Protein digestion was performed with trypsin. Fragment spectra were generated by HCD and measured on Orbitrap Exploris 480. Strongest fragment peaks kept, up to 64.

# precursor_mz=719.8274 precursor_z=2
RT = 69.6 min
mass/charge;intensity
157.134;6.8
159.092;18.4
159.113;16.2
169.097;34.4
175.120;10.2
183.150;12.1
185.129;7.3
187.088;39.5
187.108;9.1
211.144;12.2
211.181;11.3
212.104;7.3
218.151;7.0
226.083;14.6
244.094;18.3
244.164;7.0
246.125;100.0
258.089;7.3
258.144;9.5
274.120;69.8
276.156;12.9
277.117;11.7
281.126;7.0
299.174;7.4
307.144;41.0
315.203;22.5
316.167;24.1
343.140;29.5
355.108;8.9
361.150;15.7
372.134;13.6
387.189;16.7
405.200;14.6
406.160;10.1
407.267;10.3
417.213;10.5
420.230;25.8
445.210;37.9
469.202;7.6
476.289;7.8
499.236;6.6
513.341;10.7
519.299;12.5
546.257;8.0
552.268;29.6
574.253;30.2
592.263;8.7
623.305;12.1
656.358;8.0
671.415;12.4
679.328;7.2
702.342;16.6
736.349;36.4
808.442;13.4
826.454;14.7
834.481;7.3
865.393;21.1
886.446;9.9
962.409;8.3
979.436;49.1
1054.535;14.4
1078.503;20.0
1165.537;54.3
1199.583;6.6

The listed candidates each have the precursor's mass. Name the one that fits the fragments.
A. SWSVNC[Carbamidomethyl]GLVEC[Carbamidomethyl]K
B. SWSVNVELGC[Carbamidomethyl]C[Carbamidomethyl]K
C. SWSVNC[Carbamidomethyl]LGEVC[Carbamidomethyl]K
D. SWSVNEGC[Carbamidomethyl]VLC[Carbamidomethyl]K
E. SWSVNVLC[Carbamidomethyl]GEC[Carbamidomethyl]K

D, which is SWSVNEGC[Carbamidomethyl]VLC[Carbamidomethyl]K.

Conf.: confident, 99%
Ions assigned: 307.144 is y2, 420.230 is y3, 519.299 is y4, 679.328 is y5, 736.349 is y6, 865.393 is y7, 979.436 is y8, 1078.503 is y9, 1165.537 is y10, 274.120 is b2, 361.150 is b3, 962.409 is y8-NH3, 343.140 is b3-H2O, 246.125 is a2, 159.113 is SV-CO internal, 169.097 is SV-H2O internal, 187.108 is SV internal, 226.083 is NE-H2O internal, 244.094 is NE internal, 159.092 is imm(W)